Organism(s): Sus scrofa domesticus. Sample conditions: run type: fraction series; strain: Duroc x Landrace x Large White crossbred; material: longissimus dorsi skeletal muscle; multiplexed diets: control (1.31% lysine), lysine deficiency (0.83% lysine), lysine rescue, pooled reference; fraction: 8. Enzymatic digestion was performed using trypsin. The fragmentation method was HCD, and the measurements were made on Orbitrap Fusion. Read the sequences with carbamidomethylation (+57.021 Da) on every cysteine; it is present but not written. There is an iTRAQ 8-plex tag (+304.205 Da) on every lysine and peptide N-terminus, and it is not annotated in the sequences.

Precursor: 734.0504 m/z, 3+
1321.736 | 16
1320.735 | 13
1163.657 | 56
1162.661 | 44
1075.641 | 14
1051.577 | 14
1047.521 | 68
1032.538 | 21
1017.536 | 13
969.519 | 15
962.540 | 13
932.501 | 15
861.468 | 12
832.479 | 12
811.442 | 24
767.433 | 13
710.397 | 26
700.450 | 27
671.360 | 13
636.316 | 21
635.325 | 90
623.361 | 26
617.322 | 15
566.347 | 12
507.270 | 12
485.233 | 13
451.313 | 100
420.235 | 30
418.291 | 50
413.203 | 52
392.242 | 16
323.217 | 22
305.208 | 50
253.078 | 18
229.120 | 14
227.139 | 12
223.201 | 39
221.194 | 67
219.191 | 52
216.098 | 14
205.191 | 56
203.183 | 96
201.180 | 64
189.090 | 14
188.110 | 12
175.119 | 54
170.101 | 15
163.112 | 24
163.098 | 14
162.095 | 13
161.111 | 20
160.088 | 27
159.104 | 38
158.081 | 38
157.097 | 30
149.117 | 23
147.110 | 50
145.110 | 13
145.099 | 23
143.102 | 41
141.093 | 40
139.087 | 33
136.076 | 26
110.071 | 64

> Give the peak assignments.
y1 451.313; y2 566.347; y3 623.361; y4 710.397; y5 811.442; y7 969.519; b1 420.235; b2 507.270; b3 635.325; b6 932.501; b7 1047.521; b3-H2O 617.322; a1 392.242; internal PSLD 413.203

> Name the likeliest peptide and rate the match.
DSQPSLDLASATSGDK - very strong